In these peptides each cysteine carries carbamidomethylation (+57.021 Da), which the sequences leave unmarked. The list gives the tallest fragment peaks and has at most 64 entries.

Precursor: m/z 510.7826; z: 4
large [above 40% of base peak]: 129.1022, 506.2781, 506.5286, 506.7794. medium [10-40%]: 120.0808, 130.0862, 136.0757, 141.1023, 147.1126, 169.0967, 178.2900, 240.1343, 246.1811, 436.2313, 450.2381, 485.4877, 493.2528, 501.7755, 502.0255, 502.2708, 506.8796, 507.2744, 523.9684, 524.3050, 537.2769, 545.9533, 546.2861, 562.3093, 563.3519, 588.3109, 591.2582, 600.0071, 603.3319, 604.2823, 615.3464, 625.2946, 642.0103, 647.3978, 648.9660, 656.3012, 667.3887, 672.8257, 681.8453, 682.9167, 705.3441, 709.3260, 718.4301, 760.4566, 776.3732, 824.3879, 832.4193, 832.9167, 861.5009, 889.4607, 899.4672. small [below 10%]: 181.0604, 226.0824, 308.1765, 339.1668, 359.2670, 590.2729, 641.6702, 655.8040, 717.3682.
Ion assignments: [(147.1126, "y1"), (246.1811, "y2"), (359.2670, "y3"), (760.4566, "y8"), (861.5009, "y9"), (603.3319, "y12++"), (667.3887, "y13++"), (523.9684, "y15+++"), (562.3093, "y16+++"), (600.0071, "y17+++"), (129.1022, "y1-H2O"), (130.0862, "y1-NH3"), (226.0824, "b2-NH3"), (339.1668, "b3-NH3"), (590.2729, "b5-H2O"), (591.2582, "b5-NH3"), (776.3732, "b15-NH3++"), (832.4193, "b16-H2O++"), (832.9167, "b16-NH3++"), (889.4607, "b17-NH3++"), (506.2781, "precursor-H2O++++"), (506.5286, "precursor-NH3++++"), (506.7794, "precursor-NH3++++ isotope"), (524.3050, "y15+++ isotope")]
Likeliest peptide: QNLDHVKESKTGSSGIIVK
Match confidence: firm
PTMs: none | Formula: C87H150N26O30 | Monoisotopic mass: 2039.1011 Da | Error: +0.1 ppm | Matched intensity: 52% | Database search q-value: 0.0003 | Source protein: Piwi-like protein 1 (Piwil1, Q9JMB7) | Residues the ladder does not order: Q1-N2, H5-V6, E8-K10, G12-I16

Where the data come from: Species of origin: Mus musculus. The study asks how the NMD endonuclease SMG6 acts in male germ cells and whether it links to the chromatoid body and the piRNA pathway. Testis lysates from adult mice were immunoprecipitated with anti-SMG6, anti-SMG7 or rabbit IgG control, and the bound proteins were identified by mass spectrometry. The sample: material: chromatoid body from testis; genotype: control (Smg6 floxed, Ngn3-Cre negative); extract: DDX4 immunoprecipitation (chromatoid body isolation). Protein digestion was performed with trypsin. Instrument and fragmentation method: LTQ Orbitrap Elite, HCD.